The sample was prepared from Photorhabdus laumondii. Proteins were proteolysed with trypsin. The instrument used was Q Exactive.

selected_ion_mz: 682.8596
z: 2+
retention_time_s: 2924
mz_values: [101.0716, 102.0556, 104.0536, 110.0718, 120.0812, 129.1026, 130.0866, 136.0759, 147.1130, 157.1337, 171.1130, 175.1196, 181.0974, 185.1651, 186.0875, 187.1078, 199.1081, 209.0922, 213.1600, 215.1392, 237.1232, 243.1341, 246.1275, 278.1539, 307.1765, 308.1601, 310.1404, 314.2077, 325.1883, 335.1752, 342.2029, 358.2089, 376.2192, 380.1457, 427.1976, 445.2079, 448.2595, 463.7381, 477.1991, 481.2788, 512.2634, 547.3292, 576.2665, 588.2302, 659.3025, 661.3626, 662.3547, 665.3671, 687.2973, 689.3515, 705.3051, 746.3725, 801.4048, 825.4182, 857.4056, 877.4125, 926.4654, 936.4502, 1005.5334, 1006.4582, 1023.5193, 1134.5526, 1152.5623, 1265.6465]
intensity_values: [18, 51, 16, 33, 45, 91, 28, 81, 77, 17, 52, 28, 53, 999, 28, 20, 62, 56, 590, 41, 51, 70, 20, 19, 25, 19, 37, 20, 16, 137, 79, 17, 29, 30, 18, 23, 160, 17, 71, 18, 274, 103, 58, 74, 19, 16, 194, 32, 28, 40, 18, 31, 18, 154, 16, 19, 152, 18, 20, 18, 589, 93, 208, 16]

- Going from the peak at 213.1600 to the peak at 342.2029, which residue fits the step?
  Between the peaks lies a gap of 129.0429, matching glutamate (E), for which the residue mass is 129.0426.

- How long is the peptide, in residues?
  The peptide is 12 residues long.

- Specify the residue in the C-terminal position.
  Lysine (K)

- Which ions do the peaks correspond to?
  147.11: y1 +K | 278.15: y2 +M | 335.18: y3 +G | 448.26: y4 +L | 547.33: y5 +V | 662.35: y6 +D | 825.42: y7 +Y | 926.47: y8 +T | 463.74: y8^2+ | 1023.52: y9 +P | 512.26: y9^2+ | 1152.56: y10 +E | 1265.65: y11 +I | 213.16: b2 +VI | 342.20: b3 +E | 129.10: y1-H2O | 130.09: y1-NH3 | 1134.55: y10-H2O | 185.17: a2 | 314.21: a3 | 171.11: int LG | 181.10: int PT-H2O | 199.11: int PT | 215.14: int IE-CO | 243.13: int IE | 380.15: int TYD | 477.20: int PTYD | 576.27: int PTYDV | 689.35: int PTYDVL | 102.06: imm E | 104.05: imm M | 136.08: imm Y

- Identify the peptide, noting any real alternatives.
  1) VIEPTYDVLGMK | almost certain, 99%